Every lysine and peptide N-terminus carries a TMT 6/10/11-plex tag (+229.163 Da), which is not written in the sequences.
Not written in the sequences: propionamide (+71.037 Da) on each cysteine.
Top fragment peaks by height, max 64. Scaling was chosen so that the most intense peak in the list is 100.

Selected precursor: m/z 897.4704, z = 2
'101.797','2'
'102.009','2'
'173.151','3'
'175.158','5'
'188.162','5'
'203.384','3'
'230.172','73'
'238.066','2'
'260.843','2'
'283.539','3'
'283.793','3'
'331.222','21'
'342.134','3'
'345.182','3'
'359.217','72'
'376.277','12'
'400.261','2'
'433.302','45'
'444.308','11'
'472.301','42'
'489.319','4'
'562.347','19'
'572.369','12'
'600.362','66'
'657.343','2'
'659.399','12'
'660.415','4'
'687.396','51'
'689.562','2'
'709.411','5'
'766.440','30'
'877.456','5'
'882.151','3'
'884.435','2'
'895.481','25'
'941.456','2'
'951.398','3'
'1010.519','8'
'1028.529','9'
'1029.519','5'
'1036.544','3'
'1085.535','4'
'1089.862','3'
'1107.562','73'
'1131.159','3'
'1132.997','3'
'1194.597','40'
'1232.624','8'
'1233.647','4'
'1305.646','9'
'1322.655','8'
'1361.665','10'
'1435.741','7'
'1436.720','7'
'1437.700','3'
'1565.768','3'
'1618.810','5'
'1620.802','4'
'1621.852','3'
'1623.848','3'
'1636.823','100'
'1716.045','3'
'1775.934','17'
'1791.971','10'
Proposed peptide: ELQSPDEGFEGK
Certainty: very strong, 99%
Not ruled out: n/a
PTMs: only the fixed ones | Elemental formula: C73[13C]8H126N16[15N]2O27 | Monoisotopic mass: 1792.9249 Da | Error: +0.8 ppm | Source protein: Glutamate carboxypeptidase 2 (Folh1, O35409) | Taxon: Mus musculus | Observed mass: 1792.926 Da | Order not shown by the fragments: none
Annotated peaks:
mz,ion
376.277,y1 +K
433.302,y2 +G
562.347,y3 +E
709.411,y4 +F
766.440,y5 +G
895.481,y6 +E
1010.519,y7 +D
1107.562,y8 +P
1194.597,y9 +S
1322.655,y10 +Q
1435.741,y11 +L
359.217,b1 +E
472.301,b2 +L
600.362,b3 +Q
687.396,b4 +S
1028.529,b7 +PDE
1085.535,b8 +G
1232.624,b9 +F
1361.665,b10 +E
1305.646,y10-17
331.222,a1
444.308,a2
572.369,a3
659.399,a4
342.134,internal-PDE
230.172,cleaved tag

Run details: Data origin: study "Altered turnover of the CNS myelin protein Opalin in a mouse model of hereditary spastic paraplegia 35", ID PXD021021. Sampled organism(s): Mus musculus. Digested with trypsin. Mass spectrometer: LTQ Orbitrap Velos. The software merged each recognised isotope cluster into one peak at charge 1.